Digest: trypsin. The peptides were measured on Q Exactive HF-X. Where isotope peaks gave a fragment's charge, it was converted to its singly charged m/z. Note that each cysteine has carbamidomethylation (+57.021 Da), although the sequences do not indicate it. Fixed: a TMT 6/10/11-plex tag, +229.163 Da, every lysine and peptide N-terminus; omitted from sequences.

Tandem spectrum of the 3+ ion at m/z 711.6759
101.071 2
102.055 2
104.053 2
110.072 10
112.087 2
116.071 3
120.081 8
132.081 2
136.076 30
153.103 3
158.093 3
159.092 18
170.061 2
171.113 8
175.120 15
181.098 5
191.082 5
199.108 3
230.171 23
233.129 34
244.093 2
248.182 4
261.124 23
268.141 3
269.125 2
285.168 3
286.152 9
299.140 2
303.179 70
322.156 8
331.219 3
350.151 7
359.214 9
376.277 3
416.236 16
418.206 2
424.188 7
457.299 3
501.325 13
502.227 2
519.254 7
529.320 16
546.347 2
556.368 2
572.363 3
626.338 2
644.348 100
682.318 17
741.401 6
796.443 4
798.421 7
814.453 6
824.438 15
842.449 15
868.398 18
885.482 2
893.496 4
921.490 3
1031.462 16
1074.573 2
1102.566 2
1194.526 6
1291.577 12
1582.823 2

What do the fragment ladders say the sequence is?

The precursor sits at m/z 711.6759 with charge 3+, so the neutral mass is 2132.006 Da.

y series, C-terminal residue first, counted from water plus a proton (19.018):
y1 175.120: +156.102 = R
y2 303.179: +128.059 = Q
y3 418.206: +115.027 = D
y4 519.254: +101.048 = T
y5 682.318: +163.064 = Y
y6 868.398: +186.080 = W
y7 1031.462: +163.064 = Y
y8 1194.526: +163.064 = Y
y9 1291.577: +97.051 = P
The last y ion falls 841.44 short of MH+, which corresponds to a stretch of undetermined residues

In the b series, reading runs from the N-terminus and begins at a proton (1.007):
b1 359.214: +358.207 = E with the terminal +229.16
b2 416.236: +57.022 = G
b3 529.320: +113.084 = L/I
b4 644.348: +115.028 = D
b5 741.401: +97.053 = P
b6 842.449: +101.048 = T
b8 1102.566: +260.117 = a gap that fits L/I + M(+15.99), or P + Y (order open)

EGIDPTPYYWYTDQR, calculated mass 2132.005 Da, is the peptide that was matched. Caveat: nothing in these steps tells L from I.

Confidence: very high, 99%
Matched peaks: y_1 +R at 175.120; y_2 +Q at 303.179; y_3 +D at 418.206; y_4 +T at 519.254; y_5 +Y at 682.318; y_6 +W at 868.398; y_7 +Y at 1031.462; y_8 +Y at 1194.526; y_9 +P at 1291.577; b_1 +E at 359.214; b_2 +G at 416.236; b_3 +I at 529.320; b_4 +D at 644.348; b_5 +P at 741.401; b_6 +T at 842.449; b_8 +PY at 1102.566; y_1-NH3 at 158.093; y_2-H2O at 285.168; y_2-NH3 at 286.152; y_4-NH3 at 502.227; b_4-H2O at 626.338; b_6-H2O at 824.438; b_7-H2O at 921.490; a_1 at 331.219; a_3 at 501.325; a_6 at 814.453; a_8 at 1074.573; internal GI at 171.113; internal PT-H2O at 181.098; internal PT at 199.108; internal PY-CO at 233.129; internal DQ at 244.093; internal PY at 261.124; internal YW-CO at 322.156; internal YW at 350.151; internal PYY at 424.188; imm(Q) at 101.071; imm(E) at 102.055; imm(R-NH3) at 112.087; imm(Y) at 136.076; imm(W) at 159.092; intact tag at 230.171